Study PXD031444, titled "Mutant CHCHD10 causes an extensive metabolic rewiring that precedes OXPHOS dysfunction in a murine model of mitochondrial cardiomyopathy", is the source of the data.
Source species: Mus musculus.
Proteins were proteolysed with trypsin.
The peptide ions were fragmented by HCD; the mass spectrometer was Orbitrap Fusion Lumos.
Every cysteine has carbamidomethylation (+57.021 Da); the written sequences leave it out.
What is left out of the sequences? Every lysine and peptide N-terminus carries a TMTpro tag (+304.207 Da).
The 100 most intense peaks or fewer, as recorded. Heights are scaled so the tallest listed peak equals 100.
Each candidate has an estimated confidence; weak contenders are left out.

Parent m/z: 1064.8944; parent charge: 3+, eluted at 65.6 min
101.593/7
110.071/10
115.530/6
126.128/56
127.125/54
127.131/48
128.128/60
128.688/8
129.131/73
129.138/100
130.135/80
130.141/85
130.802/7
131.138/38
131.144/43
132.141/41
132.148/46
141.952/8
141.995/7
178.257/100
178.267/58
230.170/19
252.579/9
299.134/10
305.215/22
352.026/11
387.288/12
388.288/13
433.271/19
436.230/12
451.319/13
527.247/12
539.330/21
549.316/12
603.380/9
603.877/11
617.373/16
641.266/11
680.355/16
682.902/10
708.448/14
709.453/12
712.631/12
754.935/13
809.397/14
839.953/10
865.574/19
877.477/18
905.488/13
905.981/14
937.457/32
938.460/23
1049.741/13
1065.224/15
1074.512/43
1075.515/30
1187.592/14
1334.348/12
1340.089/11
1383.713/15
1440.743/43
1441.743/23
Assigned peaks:
  436.230 y4
  549.316 y5
  680.355 y6
  809.397 y7
  937.457 y8
  1074.512 y9
  1187.592 y10
  1383.713 y12
  1440.743 y13
  433.271 b1
  865.574 b2
  539.330 b4++
  617.373 b6++
  754.935 b8++
  905.488 b11++
  110.071 imm. H
  305.215 tag ion
  126.128 reporter
  127.125 reporter
  127.131 reporter
  128.128 reporter
  129.131 reporter
  129.138 reporter
  130.135 reporter
  130.141 reporter
  131.138 reporter
  131.144 reporter
  132.141 reporter
  132.148 reporter
  938.460 y8 iso1
  1075.515 y9 iso1
  1441.743 y13 iso1
Proposed sequence: QKPDGVFQEDGPVIHQEMIGGFR (prob. 99%)
Mods: only the fixed ones
Chemical formula: C130[13C]14H224N34[15N]4O41S
Monoisotopic mass: 3191.6683 Da
Matched intensity: 71%
Bonds covered: 14 of 22
Source protein: Complement C3 (C3, P01027)
Position in protein: 1112-1134
Observed mass: 3191.661 Da
Stretches of unproven order: P3-D4, G5-V6, F7-Q8, E9-D10, P12-V13, G20-R23